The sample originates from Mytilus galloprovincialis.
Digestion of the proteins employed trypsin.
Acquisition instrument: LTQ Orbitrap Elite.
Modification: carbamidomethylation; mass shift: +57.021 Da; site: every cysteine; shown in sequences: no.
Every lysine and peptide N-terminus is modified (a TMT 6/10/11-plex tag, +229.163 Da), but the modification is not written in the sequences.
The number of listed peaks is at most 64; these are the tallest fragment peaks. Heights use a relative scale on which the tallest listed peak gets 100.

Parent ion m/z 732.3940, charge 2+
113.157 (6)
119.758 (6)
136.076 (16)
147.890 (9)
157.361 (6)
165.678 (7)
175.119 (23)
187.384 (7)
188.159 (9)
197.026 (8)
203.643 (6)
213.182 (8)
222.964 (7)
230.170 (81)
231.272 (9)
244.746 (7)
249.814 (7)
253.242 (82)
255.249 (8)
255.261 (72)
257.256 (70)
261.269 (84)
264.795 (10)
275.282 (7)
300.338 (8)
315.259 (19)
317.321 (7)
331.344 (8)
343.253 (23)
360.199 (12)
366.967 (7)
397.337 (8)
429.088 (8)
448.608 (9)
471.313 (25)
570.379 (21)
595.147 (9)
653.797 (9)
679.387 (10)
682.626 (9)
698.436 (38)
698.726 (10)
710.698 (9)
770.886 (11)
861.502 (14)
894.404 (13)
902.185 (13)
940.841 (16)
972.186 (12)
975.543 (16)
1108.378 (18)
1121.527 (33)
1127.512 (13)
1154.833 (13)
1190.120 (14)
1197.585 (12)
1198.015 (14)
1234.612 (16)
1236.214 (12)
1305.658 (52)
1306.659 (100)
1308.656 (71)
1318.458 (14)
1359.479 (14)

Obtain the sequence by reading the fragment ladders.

For the precursor at m/z 732.3940 in charge state 2+, the neutral mass is 1462.773 Da.

The y-ion series, read from the C-terminus, with a start of 19.018 (water plus a proton):
y1 175.119: +156.101 = R
y3 360.199: +185.080 = perhaps A + N, or G + Q (order unknown)
y ion 894.404: +534.205 = a gap, not read here
y ion 1121.527: +227.123 = perhaps A + R, or L/I + N, or Q + V (order unknown)
Difference between MH+ and the last y ion: 342.25 = L/I with the terminal +229.16

b series, N-terminal end first, starting from the mass of a proton (1.007):
b1 343.253: +342.246 = L/I with the terminal +229.16
b2 471.313: +128.060 = Q
b3 570.379: +99.066 = V
b4 698.436: +128.057 = Q
b5 861.502: +163.066 = Y
b6 975.543: +114.041 = N

Joining the ladders at b 975.543 and y 360.199: 129.05 = E

Result: LQVQYNE(185.080 Da)R, incomplete where a mass is shown. L stands for leucine or isoleucine, which have the same mass.

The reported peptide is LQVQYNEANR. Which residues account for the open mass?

Gap 185.080 -> AN (185.080)
Whole peptide: calculated 1462.773 Da, measured 1462.773.

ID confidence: 0.99
Explained peaks: 230.170 tag ion, 698.436 b4, 1121.527 y9, 471.313 b2, 343.253 b1, 175.119 y1, 570.379 b3, 315.259 a1, 975.543 b6, 136.076 imm(Y), 861.502 b5, 894.404 y7, 360.199 y3